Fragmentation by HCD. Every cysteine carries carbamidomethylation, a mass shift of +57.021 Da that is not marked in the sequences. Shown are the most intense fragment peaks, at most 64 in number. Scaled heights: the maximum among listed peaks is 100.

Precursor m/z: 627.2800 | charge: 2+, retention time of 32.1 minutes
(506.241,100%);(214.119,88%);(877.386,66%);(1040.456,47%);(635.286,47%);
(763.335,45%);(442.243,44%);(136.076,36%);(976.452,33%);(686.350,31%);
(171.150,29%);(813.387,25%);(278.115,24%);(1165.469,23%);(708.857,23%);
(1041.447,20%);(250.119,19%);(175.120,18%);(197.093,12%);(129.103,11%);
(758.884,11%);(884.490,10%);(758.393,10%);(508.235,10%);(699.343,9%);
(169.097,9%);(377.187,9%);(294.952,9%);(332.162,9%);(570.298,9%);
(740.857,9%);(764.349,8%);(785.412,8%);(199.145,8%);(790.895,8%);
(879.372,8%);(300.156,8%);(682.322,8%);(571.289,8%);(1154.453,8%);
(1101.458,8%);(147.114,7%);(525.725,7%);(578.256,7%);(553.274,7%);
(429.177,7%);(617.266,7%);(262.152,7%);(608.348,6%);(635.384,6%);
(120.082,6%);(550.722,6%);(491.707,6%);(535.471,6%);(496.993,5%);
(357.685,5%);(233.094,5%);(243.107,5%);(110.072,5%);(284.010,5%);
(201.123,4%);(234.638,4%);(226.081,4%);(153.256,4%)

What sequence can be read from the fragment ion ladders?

The precursor appears at m/z 627.2800 with charge 2+; its neutral mass is 1252.545 Da.

The y ladder begins at 19.018 (water plus a proton) and is read from the C-terminus:
y1 175.120: +156.102 = R
y2 262.152: +87.032 = S
y4 506.241: +244.089 = a gap that fits D + E, or M(+15.99) + P (order open)
y5 635.286: +129.045 = E
y6 763.335: +128.049 = Q
y7 877.386: +114.051 = N
y8 1040.456: +163.070 = Y
Mass difference, last y ion to MH+: 213.10 = a gap that fits N + V (order open)

b ladder (N-terminus first), start = proton (1.007):
b2 214.119: +213.112 = a gap that fits G + R, or N + V (order open)
b3 377.187: +163.068 = Y

What the steps support is <213.112>YNQE<244.089>SR; they leave the rest open.

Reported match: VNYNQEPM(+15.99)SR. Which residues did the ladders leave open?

213.112 = VN (calculated 213.111)
244.089 = PM(+15.99) (calculated 244.088)
Total: 1252.551 Da calculated, 1252.545 Da from the precursor.

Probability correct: 0.90
Peak annotations:
  506.24 y4
  214.12 b2
  877.39 y7
  1040.46 y8
  635.29 y5
  763.34 y6
  442.24 y4-64
  136.08 imm(Y)
  976.45 y8-64
  813.39 y7-64
  278.12 int. NY
  250.12 int. NY-28
  175.12 y1
  197.09 b2-17
  699.34 y6-64
  377.19 b3
  571.29 y5-64
  617.27 y5-18
  262.15 y2
  243.11 int. NQ